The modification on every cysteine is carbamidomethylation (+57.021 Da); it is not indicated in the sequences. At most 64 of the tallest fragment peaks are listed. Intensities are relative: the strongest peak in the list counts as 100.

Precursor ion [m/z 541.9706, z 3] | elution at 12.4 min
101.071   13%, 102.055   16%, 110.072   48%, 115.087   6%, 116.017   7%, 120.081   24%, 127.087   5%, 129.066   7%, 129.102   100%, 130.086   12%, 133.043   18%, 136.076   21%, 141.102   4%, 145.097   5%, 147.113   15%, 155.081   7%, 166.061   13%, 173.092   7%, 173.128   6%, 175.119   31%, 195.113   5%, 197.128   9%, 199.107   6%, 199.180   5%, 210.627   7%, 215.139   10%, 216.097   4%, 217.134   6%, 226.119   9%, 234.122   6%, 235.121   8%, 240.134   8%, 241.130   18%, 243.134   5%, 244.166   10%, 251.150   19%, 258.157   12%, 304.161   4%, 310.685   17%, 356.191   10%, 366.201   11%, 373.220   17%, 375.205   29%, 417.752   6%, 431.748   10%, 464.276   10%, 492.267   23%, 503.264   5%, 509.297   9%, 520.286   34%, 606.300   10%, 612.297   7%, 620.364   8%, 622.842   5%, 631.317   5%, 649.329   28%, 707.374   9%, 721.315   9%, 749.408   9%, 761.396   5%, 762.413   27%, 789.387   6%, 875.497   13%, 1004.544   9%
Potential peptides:
1. TRPHKEILEFPTR - 0.99
Chemical formula: C73H118N22O20
Theoretical neutral mass: 1622.8893 Da
Share of listed intensity explained: 51%
Backbone bonds with an ion: 9 of 12
Protein match: Dedicator of cytokinesis protein 8 (DOCK8, Q8NF50)
Interpreted peaks:
102.055,imm. E
110.072,imm. H
120.081,imm. F
175.119,y1
199.107,int PT
215.139,int EI-CO
235.121,int PH
241.130,b2-NH3
243.134,int EI
258.157,b2
310.685,b5(2+)
356.191,y3-NH3
366.201,b6-H2O(2+)
373.220,y3
375.205,b6(2+)
431.748,b7(2+)
492.267,b4
503.264,y4-NH3
520.286,y4
620.364,b5
631.317,y5-H2O
649.329,y5
749.408,b6
762.413,y6
875.497,y7
1004.544,y8

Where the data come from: The analysed material came from Homo sapiens. The sample: material: peripheral blood mononuclear cells; treatment: inflammatory stimulation plus dexamethasone; extract: nuclear proteins; method: Q Exactive LC-MS/MS. Digestion was done with trypsin. Fragmentation mode: HCD.